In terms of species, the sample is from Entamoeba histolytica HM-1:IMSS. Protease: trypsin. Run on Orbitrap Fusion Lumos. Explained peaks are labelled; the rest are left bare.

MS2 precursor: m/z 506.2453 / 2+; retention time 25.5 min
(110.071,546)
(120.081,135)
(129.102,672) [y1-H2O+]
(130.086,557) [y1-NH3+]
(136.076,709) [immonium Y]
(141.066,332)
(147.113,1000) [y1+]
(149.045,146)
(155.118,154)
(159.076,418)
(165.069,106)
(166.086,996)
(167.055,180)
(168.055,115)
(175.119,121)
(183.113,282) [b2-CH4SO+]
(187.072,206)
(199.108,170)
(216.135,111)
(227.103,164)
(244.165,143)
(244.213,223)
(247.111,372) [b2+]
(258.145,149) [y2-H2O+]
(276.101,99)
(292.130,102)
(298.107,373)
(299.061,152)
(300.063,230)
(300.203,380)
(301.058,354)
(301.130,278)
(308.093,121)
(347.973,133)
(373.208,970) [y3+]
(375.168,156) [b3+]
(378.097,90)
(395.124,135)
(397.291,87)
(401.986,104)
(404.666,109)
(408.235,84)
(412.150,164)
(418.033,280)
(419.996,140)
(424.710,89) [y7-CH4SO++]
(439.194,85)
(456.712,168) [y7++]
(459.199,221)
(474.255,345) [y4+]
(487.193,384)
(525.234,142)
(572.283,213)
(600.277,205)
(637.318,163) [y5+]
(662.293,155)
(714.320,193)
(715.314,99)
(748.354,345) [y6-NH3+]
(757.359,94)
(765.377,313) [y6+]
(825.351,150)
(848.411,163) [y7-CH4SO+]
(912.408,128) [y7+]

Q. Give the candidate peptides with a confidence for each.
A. VM(+15.99)QYTPEK
Reliability: high, 99%

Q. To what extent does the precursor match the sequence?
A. The m/z calculates to 506.2444, so the error is +1.7 ppm.